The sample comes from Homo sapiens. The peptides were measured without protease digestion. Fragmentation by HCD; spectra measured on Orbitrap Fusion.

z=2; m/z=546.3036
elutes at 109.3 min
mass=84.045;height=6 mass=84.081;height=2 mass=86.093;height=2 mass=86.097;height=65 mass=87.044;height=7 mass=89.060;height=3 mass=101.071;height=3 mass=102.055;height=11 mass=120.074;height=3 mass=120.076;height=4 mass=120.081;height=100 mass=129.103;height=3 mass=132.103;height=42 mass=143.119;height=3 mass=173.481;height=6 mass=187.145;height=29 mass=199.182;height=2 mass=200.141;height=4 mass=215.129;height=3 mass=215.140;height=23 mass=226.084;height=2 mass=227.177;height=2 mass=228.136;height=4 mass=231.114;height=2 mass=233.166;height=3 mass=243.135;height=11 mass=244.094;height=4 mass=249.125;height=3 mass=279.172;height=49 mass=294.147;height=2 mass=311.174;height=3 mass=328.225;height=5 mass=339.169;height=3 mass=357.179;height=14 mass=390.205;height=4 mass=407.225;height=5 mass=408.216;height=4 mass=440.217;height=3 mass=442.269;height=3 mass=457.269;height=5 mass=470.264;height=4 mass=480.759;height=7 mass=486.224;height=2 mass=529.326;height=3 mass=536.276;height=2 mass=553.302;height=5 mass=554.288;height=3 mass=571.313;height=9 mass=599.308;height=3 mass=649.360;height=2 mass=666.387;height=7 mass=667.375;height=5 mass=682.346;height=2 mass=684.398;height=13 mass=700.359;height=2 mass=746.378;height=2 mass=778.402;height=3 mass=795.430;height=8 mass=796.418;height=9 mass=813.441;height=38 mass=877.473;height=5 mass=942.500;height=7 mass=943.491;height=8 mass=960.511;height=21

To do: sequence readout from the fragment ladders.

The precursor's neutral mass is 1090.593 Da, given m/z 546.3036 and charge 2+.

y ladder from the C-terminus, baseline water + proton = 19.018:
y1 132.103: +113.085 = L/I
y2 279.172: +147.069 = F
y3 408.216: +129.044 = E
y(n) 877.473: +469.257 = a gap, not read here
Remainder from the last y ion to MH+: 214.13 = possibly L/I + T

From the N-terminus, the b series, with one proton (1.007) as its origin:
b2 215.140: +214.133 = possibly L/I + T
b3 328.225: +113.085 = L/I
b4 457.269: +129.044 = E
b5 571.313: +114.044 = N
b6 684.398: +113.085 = L/I
b7 813.441: +129.043 = E
b8 960.511: +147.070 = F
From the final b ion to the full peptide (MH+, water subtracted): 113.08 = L/I

These steps get as far as [214.133]LENLEFL, leaving the gaps open. Leu and Ile weigh the same, so both are written L.

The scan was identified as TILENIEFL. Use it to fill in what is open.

214.133: TI, 214.132 by calculation
Whole peptide: calculated 1090.591 Da, measured 1090.593.

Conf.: almost certain
Explained peaks: 132.103 [y1]; 279.172 [y2]; 408.216 [y3]; 877.473 [y7]; 215.140 [b2]; 328.225 [b3]; 457.269 [b4]; 571.313 [b5]; 684.398 [b6]; 813.441 [b7]; 960.511 [b8]; 390.205 [y3-H2O]; 746.378 [y6-H2O]; 553.302 [b5-H2O]; 554.288 [b5-NH3]; 666.387 [b6-H2O]; 667.375 [b6-NH3]; 795.430 [b7-H2O]; 796.418 [b7-NH3]; 942.500 [b8-H2O]; 943.491 [b8-NH3]; 187.145 [a2]; 199.182 [internal-IL-CO]; 200.141 [internal-NI-CO]; 226.084 [internal-EN-H2O]; 227.177 [internal-IL]; 228.136 [internal-NI]; 243.135 [internal-LE]; 244.094 [internal-EN]; 339.169 [internal-LEN-H2O]; 357.179 [internal-LEN]; 470.264 [internal-ILEN]; 486.224 [internal-ENIE]; 84.045 [Imm-E-H2O]; 86.097 [Imm-L/I]; 102.055 [Imm-E]; 120.081 [Imm-F]